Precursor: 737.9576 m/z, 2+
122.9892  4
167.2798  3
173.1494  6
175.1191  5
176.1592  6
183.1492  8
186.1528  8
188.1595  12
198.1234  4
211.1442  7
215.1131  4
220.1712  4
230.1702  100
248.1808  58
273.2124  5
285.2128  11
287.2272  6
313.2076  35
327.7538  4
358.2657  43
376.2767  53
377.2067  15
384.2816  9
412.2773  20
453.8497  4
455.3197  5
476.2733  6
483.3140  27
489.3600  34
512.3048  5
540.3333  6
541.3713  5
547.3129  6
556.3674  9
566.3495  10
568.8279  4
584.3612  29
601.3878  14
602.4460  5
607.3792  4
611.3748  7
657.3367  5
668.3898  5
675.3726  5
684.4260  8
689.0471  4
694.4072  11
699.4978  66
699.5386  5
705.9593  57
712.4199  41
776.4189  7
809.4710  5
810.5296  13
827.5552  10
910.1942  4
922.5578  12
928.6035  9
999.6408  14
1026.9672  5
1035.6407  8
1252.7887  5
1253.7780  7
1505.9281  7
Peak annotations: tag ion (230.1702), y1-H2O (358.2657), y1 (376.2767), b1 (377.2067), b2-CH4SO (412.2773), b2 (476.2733), b3-CH4SO (483.3140), y2 (489.3600), b3 (547.3129), b4-CH4SO (584.3612), y3 (602.4460), y4 (699.4978), precursor-CH4SO²⁺ (705.9593), b5-CH4SO (712.4199), b5 (776.4189), b6-CH4SO (809.4710), y5-NH3 (810.5296), y5 (827.5552), b7-CH4SO (922.5578), y6 (928.6035), y7 (999.6408), b8-CH4SO (1035.6407)
First choice: (+229.16)-M(+15.99)VATQPILK(+229.16)
How sure: near certain
Mods: a TMT 6/10/11-plex tag on the N-terminus, oxidation on M1 and a TMT 6/10/11-plex tag on K9 | Explained intensity: 63% | Bond coverage: 8 of 8 | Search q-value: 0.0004 | From protein: N-lysine methyltransferase SETD6 (Setd6, D3ZSK5)

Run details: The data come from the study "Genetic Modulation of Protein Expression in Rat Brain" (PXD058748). Organism: Rattus norvegicus. Recorded for this sample: material: whole brain. Proteins were cut into peptides with trypsin. The mass spectrometer used was Orbitrap Fusion, with HCD as the fragmentation method.